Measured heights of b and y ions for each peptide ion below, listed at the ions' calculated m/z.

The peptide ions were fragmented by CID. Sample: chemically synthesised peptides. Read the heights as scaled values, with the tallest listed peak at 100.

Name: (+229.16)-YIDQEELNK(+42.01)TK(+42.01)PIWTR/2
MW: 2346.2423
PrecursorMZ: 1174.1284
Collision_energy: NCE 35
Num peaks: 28
393.234 16 b1
462.246 8 y3
506.318 15 b2
575.330 2 y4
621.345 100 b3
672.383 63 y5
702.864 2 b9++
749.403 16 b4
842.488 24 y6
878.446 29 b5
943.536 28 y7
1007.488 41 b6
1036.549 1 b14++
1087.073 1 b15++
1113.641 21 y8
1120.572 24 b7
1227.684 36 y9
1234.615 21 b8
1340.769 34 y10
1404.721 28 b9
1469.811 31 y11
1505.769 17 b10
1598.854 16 y12
1675.874 24 b11
1726.912 59 y13
1841.939 24 y14
1886.011 7 b13
1955.023 14 y15

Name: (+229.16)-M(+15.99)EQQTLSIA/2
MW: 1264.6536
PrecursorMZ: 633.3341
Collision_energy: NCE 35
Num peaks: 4
290.171 33 y3
863.413 17 b5
976.497 100 b6
1063.529 33 b7

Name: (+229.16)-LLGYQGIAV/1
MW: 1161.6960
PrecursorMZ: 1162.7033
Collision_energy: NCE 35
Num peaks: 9
343.254 4 b1
456.338 12 b2
513.360 14 b3
676.423 24 b4
804.482 42 b5
820.456 3 y8
861.503 66 b6
974.587 100 b7
1045.624 78 b8

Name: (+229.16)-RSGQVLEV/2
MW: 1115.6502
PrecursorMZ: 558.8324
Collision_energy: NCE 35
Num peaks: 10
329.695 6 b4++
379.230 14 b5++
386.271 1 b1
435.772 26 b6++
500.293 100 b7++
530.325 1 b3
658.383 3 b4
757.452 8 b5
870.536 9 b6
999.578 3 b7